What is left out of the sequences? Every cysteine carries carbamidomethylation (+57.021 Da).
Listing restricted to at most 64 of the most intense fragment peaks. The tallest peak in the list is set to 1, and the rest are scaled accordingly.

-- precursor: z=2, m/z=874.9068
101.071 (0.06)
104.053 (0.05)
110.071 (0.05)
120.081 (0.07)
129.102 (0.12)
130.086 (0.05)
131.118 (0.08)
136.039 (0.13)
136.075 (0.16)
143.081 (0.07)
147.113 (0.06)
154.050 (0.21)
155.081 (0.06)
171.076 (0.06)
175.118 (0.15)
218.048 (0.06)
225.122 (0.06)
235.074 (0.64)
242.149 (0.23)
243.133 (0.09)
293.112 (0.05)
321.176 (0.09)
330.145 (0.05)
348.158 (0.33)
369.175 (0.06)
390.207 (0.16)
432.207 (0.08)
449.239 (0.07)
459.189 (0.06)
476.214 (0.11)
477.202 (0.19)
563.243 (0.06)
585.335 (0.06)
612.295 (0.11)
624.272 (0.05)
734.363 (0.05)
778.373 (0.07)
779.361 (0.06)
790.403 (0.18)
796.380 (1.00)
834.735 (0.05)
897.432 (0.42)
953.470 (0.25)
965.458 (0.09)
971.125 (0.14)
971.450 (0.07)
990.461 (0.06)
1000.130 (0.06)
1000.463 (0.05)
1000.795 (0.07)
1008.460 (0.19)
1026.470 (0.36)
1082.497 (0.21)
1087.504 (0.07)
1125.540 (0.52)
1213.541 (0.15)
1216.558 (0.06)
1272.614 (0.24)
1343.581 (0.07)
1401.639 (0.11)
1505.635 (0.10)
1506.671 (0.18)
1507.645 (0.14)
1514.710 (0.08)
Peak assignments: 147.113 is y1, 321.176 is y3, 449.239 is y4, 612.295 is y5, 796.380 is y7, 897.432 is y8, 1026.470 is y9, 1125.540 is y10, 1272.614 is y11, 1401.639 is y12, 235.074 is b2, 348.158 is b3, 477.202 is b4, 624.272 is b5, 129.102 is y1-H2O, 130.086 is y1-NH3, 432.207 is y4-NH3, 778.373 is y7-H2O, 779.361 is y7-NH3, 1008.460 is y9-H2O, 171.076 is b2-CH4SO, 330.145 is b3-H2O, 459.189 is b4-H2O, 225.122 is internal-LE-H2O, 243.133 is internal-LE, 476.214 is internal-PSYQ, 563.243 is internal-PSYQS, 101.071 is imm Q, 104.053 is imm M, 120.081 is imm F, 136.075 is imm Y
Sequence: SM[+15.9949]LEFVETPSYQSSK
Match confidence: 0.99
Other possibilities: none in contention
Mods: oxidation on M2
Elemental formula: C76H117N17O28S
Calculated monoisotopic mass: 1747.7975 Da
Precursor mass error: +0.9 ppm
Intensity explained: 61%
Backbone bonds with an ion: 11 of 14
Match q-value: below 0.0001
Source protein: Nebulette (Nebl, Q0II04)
Protein positions: 315-329
Observed mass: 1747.799 Da
Stretches of unproven order: S1-M2, P9-S10

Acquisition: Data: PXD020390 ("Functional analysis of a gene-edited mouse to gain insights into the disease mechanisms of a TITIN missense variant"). The material is from Mus musculus. Sample details: material: heart. Cleaved with trypsin. The mass spectrometer used for acquisition was Q Exactive.